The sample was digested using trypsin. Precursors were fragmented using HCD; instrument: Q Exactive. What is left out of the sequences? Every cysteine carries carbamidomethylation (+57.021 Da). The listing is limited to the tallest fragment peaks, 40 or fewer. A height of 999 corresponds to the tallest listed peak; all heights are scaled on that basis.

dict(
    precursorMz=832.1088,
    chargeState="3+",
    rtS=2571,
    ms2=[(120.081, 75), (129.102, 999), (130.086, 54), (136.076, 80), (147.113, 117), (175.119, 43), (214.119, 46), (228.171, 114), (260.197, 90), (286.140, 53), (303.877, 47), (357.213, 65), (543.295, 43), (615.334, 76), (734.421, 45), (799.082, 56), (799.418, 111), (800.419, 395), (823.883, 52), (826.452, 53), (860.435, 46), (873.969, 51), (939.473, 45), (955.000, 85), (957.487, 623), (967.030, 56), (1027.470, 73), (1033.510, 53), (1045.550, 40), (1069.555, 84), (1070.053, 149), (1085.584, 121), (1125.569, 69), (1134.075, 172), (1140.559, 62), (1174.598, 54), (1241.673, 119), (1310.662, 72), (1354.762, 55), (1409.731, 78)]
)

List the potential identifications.
VKETQYYDILGVKPSASPEEIK
Reliability: almost certain, 99%
Close rivals: none found

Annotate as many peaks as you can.
129.10: y1-H2O, 957.49: y9, 1134.08: y20²⁺, 1070.05: y19²⁺ 13C, 1085.58: y10, 1241.67: y12, 147.11: y1, 228.17: b2, 799.42: y21³⁺ 13C, 260.20: y2, 955.00: y17²⁺, 1069.56: y19²⁺, 136.08: imm. Y, 1409.73: b12, 615.33: y5, 1027.47: b8, 1310.66: b11, 1125.57: y20-NH3²⁺, 357.21: b3, 1140.56: b9, 799.08: y21³⁺, 1354.76: y13, 1174.60: b21²⁺, 130.09: y1-NH3, 860.44: y8, 734.42: y14²⁺, 939.47: y9-H2O, 543.30: y10²⁺